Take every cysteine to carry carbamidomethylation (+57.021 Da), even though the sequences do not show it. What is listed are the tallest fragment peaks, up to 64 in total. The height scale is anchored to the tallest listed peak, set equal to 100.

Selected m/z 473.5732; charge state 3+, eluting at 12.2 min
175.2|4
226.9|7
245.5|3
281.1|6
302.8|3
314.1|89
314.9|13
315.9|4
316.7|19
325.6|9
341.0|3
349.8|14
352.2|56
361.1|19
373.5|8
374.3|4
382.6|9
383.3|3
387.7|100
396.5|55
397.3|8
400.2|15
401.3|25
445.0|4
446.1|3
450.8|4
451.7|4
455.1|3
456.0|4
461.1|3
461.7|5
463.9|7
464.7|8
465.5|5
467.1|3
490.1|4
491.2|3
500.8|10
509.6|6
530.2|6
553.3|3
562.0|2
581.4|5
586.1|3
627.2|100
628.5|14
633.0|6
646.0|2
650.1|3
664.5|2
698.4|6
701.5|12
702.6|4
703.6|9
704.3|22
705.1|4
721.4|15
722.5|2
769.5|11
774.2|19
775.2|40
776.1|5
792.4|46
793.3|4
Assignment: QEIHAAAAPEPER
Conf.: 0.99
Competing matches: none
PTMs: none
Formula: C60H95N19O21
Precursor mass error: +2.0 ppm
Protein: DNA mismatch repair protein MutL (mutL, B2ULE2)
Protein positions: 332-344
Organism: Akkermansia muciniphila
Marked peaks:
175.2|4 (y1)
226.9|7 (none)
245.5|3 (none)
281.1|6 (none)
302.8|3 (none)
314.1|89 (y5²⁺)
314.9|13 (none)
315.9|4 (none)
316.7|19 (b6-H2O²⁺)
325.6|9 (b6²⁺)
341.0|3 (none)
349.8|14 (y6²⁺)
352.2|56 (b7-H2O²⁺)
361.1|19 (b7²⁺)
373.5|8 (none)
374.3|4 (none)
382.6|9 (none)
383.3|3 (none)
387.7|100 (b8-H2O²⁺ or y11³⁺)
396.5|55 (b8²⁺)
397.3|8 (none)
400.2|15 (none)
401.3|25 (y3)
445.0|4 (none)
446.1|3 (none)
450.8|4 (none)
451.7|4 (none)
455.1|3 (none)
456.0|4 (none)
461.1|3 (none)
461.7|5 (none)
463.9|7 (none)
464.7|8 (none)
465.5|5 (none)
467.1|3 (none)
490.1|4 (none)
491.2|3 (none)
500.8|10 (b10-H2O²⁺)
509.6|6 (none)
530.2|6 (y4)
553.3|3 (none)
562.0|2 (none)
581.4|5 (y11²⁺)
586.1|3 (none)
627.2|100 (y5)
628.5|14 (none)
633.0|6 (none)
646.0|2 (y12²⁺)
650.1|3 (none)
664.5|2 (none)
698.4|6 (y6)
701.5|12 (none)
702.6|4 (none)
703.6|9 (none)
704.3|22 (none)
705.1|4 (none)
721.4|15 (b7)
722.5|2 (b7 iso1)
769.5|11 (y7)
774.2|19 (none)
775.2|40 (none)
776.1|5 (none)
792.4|46 (b8)
793.3|4 (b8 iso1)

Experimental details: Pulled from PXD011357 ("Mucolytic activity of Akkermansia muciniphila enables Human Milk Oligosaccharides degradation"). This sample is of Akkermansia muciniphila ATCC BAA-835 origin. Conditions of this sample: strain: Muc T (ATCC BAA-835); material: cells; genotype: wild type; medium: basal medium with 0.5% purified mucin; time: 15 h. The protease here was trypsin. Fragmentation by CID; spectra measured on LTQ Orbitrap. Fragment masses are of low resolution, good to about 0.5 m/z.